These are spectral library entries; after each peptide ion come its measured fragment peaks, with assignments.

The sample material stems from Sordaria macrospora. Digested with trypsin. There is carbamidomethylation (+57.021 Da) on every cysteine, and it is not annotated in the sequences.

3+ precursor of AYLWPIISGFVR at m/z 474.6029
120.0801|0.08 "Imm-F",126.4873|0.07
136.0756|0.28 "Imm-Y",141.1027|0.03
159.0919|0.11 "Imm-W",169.0975|0.04
174.9370|0.04,175.1185|0.14 "y1+"
183.1488|0.16 "internal-PI-CO",207.1126|0.30 "a2+"
211.1440|0.12 "internal-PI",235.1072|0.20 "b2+"
257.1606|0.06 "y2-NH3+",264.5050|0.04
292.1272|0.08 "internal-SGF",300.1694|0.08 "internal-LW"
303.1726|0.06,348.1922|0.24 "b3+"
452.3940|0.04,478.2753|0.23 "y4+"
565.3098|1.00 "y5+",573.9177|0.04
632.3227|0.11,678.3903|0.36 "y6+"
713.5438|0.06,888.5137|0.09
Match confidence: high, 99%

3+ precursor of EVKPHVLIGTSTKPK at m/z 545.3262
129.1021|0.55 "y1-H2O+",136.0759|0.02
147.1131|0.03 "y1+",183.1130|0.14
185.1642|0.03 "internal-VL-CO",198.2090|0.03
199.1807|0.09 "internal-LI-CO",201.1234|0.18 "a2+"
211.1078|0.05 "b2-H2O+",212.1389|0.03 "internal-TK-H2O"
213.1584|0.02 "internal-VL",226.1554|0.09 "y2-H2O+"
227.1754|0.02 "internal-LI",230.1501|0.14 "internal-TK"
235.1182|0.12 "internal-PH",244.1655|0.26 "y2+"
287.1597|0.08 "b5-H2O++",288.1860|0.05
311.1349|0.03,317.1826|0.02 "internal-STK"
322.6966|0.05,329.1458|0.10
331.7007|0.05,334.1867|0.07 "internal-PHV"
336.6946|0.23 "b6-H2O++",345.6995|0.05 "b6++"
347.1564|0.05 "internal-GTST",363.2128|0.02 "internal-KPH"
372.2599|0.05 "y3+",379.2394|0.04
402.2432|0.02 "b7++",424.2197|0.02
439.2263|0.03,442.2296|0.04
447.2695|0.09 "internal-PHVL",449.7756|0.02 "b8-H2O++"
457.2407|0.03,462.2806|0.09 "internal-VKPH"
473.3088|0.06 "y4+",475.2483|0.07
490.2769|0.03,560.3427|0.19 "y5+"
573.3142|0.58 "b5-H2O+",575.3661|0.10
588.3329|0.08,591.3252|0.18 "b5+"
639.3785|0.04 "y12++",644.3846|0.06
661.3890|0.19 "y6+",672.3826|0.47 "b6-H2O+"
688.4475|0.04,690.3980|0.11 "b6+"
700.3976|0.16 "y7-H2O+",718.4084|1.00 "y7+"
757.4673|0.03,785.4657|0.54 "b7-H2O+"
803.4816|0.07 "b7+",813.4794|0.09 "y8-H2O+"
831.4933|0.62 "y8+",898.5485|0.05 "b8-H2O+"
926.5566|0.04,944.5782|0.26 "y9+"
955.5654|0.02 "b9-H2O+",1043.6440|0.03 "y10+"
Match confidence: high, 99%

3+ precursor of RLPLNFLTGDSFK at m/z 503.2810
120.0759|0.67,129.1026|0.06 "y1-H2O+"
130.0861|0.04 "y1-NH3+",147.1129|0.08 "y1+"
159.0768|0.02 "internal-TG",170.1286|0.03
183.1490|0.02,184.1259|0.06 "b3++"
207.1125|0.02,215.1392|0.02 "internal-LT"
217.0975|0.02,225.1705|0.02
226.6700|0.04,233.1647|0.05
234.1234|0.02,242.1963|0.01 "a2+"
260.0876|0.02 "internal-GDS",270.1922|0.22 "b2+"
274.1030|0.04 "internal-TGD",294.1812|0.09 "y2+"
297.6902|0.02 "b5++",325.1863|0.02 "internal-PLN"
343.1245|0.03,348.7130|0.02
361.1370|0.05 "internal-TGDS",367.2455|0.03 "b3+"
376.1514|0.02,381.2127|0.15 "y3+"
405.2548|0.01,427.2323|0.02
452.3344|0.08 "a4+",462.1952|0.02
472.1841|0.02,480.2068|0.02
480.3291|0.30 "b4+",490.1930|0.04
491.6000|0.02,496.2397|0.04 "y4+"
497.3545|0.03,553.2614|0.27 "y5+"
566.3784|0.07 "a5+",577.3423|0.03 "b5-NH3+"
594.3726|1.00 "b5+",603.2769|0.01
636.2999|0.04 "y6-H2O+",654.3065|0.90 "y6+"
664.2934|0.03,713.4469|0.40 "a6+"
724.4152|0.05 "b6-NH3+",741.4403|0.64 "b6+"
749.3821|0.07 "y7-H2O+",767.3937|0.24 "y7+"
809.4968|0.01,826.5248|0.03 "a7+"
837.5002|0.02 "b7-NH3+",854.5284|0.05 "b7+"
896.4434|0.03 "y8-H2O+",914.4637|0.07 "y8+"
Match confidence: high, 99%

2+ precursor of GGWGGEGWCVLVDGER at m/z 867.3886
130.0653|0.05,132.0805|0.03
159.0915|0.47 "Imm-W",175.1187|0.10 "y1+"
187.0709|0.02 "internal-GE",187.0870|0.07
197.2993|0.02,216.1129|0.02
229.0935|0.02,241.0939|0.03
244.1113|0.06,256.1078|0.04
283.1186|0.02 "b3-H2O+",301.1297|0.09 "b3+"
313.1286|0.03,330.1552|0.04 "a4+"
358.1507|0.14 "b4+",361.1829|0.56 "y3+"
367.1385|0.03,370.1508|0.02
385.1497|0.06,387.1785|0.06 "a5+"
397.1503|0.03,415.1710|0.05 "b5+"
424.1597|0.03,430.1711|0.02 "internal-WGGE"
441.1885|0.03,442.1746|0.05
459.1960|0.07,469.1791|0.05
476.2094|0.37 "y4+",481.1834|0.02
487.1945|0.05,498.2065|0.05
499.1967|0.02,516.2205|0.08 "a6+"
526.2037|0.08 "b6-H2O+",544.2139|0.08 "b6+"
573.2446|0.03 "a7+",575.2780|0.29 "y5+"
583.2271|0.06 "b7-H2O+",601.2360|0.02 "b7+"
628.2536|0.03,640.2467|0.05
688.3638|0.48 "y6+",741.3052|0.02
759.3273|0.06,769.2986|0.06 "b8-H2O+"
787.4385|0.27,793.8503|0.02
858.3760|0.04 "prec-H2O++",929.3198|0.02
930.4377|0.02 "y8-NH3+",947.4597|0.87 "y8+"
1028.3931|0.04 "b10-H2O+",1046.4058|0.02 "b10+"
1133.5413|0.33 "y9+",1190.5530|1.00 "y10+"
1301.5630|0.03,1319.6084|0.23 "y11+"
1358.5986|0.02,1376.6198|0.34 "y12+"
1415.6250|0.02 "y13-H2O+",1433.6442|0.41 "y13+"
Match confidence: high, 99%